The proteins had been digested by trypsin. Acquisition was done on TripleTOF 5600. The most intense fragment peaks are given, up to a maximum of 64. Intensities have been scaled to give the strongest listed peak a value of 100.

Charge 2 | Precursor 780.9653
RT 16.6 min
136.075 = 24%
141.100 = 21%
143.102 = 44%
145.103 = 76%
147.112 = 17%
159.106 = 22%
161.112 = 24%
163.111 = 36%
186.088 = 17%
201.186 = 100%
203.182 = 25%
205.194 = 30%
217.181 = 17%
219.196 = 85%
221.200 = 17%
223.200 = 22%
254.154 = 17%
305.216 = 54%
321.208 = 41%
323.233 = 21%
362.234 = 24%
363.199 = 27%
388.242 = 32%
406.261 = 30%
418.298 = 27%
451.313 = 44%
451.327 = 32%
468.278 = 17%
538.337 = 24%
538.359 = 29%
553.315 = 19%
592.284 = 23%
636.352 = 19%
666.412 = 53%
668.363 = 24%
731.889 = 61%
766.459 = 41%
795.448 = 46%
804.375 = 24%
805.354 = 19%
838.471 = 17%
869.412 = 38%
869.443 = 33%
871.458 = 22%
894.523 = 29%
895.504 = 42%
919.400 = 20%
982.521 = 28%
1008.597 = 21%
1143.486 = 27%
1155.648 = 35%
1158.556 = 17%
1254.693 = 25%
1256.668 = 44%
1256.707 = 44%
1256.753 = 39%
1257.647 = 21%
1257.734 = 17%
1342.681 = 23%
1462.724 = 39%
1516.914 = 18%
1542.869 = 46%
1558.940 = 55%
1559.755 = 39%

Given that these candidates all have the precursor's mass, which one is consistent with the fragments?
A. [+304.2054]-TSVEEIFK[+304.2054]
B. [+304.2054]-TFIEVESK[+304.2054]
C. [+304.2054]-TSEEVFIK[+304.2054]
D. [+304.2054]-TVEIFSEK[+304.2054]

Choice B, [+304.2054]-TFIEVESK[+304.2054].

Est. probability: 99%
Explained peaks: 451.31 is y1+, 538.36 is y2+, 766.46 is y4+, 895.50 is y5+, 1008.60 is y6+, 1155.65 is y7+, 406.26 is b1+, 666.41 is b3+, 795.45 is b4+, 894.52 is b5+